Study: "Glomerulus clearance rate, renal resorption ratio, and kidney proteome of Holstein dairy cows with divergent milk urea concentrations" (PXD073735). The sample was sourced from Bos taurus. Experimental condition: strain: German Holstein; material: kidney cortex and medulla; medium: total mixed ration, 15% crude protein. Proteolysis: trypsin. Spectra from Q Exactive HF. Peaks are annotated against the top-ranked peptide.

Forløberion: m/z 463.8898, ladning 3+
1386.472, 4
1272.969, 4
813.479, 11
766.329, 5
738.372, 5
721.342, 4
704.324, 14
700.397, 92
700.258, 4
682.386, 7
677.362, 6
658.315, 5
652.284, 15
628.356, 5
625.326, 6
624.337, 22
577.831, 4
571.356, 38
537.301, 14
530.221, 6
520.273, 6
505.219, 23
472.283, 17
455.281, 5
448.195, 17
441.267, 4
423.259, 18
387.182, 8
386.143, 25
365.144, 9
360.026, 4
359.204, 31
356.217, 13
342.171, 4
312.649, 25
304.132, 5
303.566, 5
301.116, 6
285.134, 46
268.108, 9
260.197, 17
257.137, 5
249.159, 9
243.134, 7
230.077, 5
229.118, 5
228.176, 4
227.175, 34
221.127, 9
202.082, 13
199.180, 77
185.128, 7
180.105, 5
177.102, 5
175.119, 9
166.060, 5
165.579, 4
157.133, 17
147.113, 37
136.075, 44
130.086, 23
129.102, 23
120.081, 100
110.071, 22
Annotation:
m/z 147.113: y_1
m/z 260.197: y_2
m/z 423.259: y_3
m/z 537.301: y_4
m/z 624.337: y_5
m/z 738.372: y_6
m/z 285.134: b_2
m/z 448.195: b_3
m/z 505.219: b_4
m/z 652.284: b_5
m/z 766.329: b_6
m/z 129.102: y_1-H2O
m/z 130.086: y_1-NH3
m/z 520.273: y_4-NH3
m/z 721.342: y_6-NH3
m/z 257.137: a_2
m/z 202.082: int NS
m/z 365.144: int SNY
m/z 110.071: Imm-H
m/z 120.081: Imm-F
m/z 136.075: Imm-Y
Proposed sequence: FHYGFNSNYLK
Posterior probability: 99%
Close rivals: nothing close
Modified residues: none
Chemical formula: C67H88N16O17
Intensity explained: 45%
Source protein: Epoxide hydrolase 1 (EPHX1, A0A3Q1M9R4)
Location: 140-150
Taxon: Bos taurus
Neutral mass: 1388.648 Da
Order not shown by the fragments: F1-H2
Probable second peptide in the scan: LLEVIPSR (2+, m/z 463.79): y_1 175.119, b_2 227.175, b_3 356.217, y_3 359.204, y_4 472.283, y_5 571.356, y_6 700.397, y_7 813.479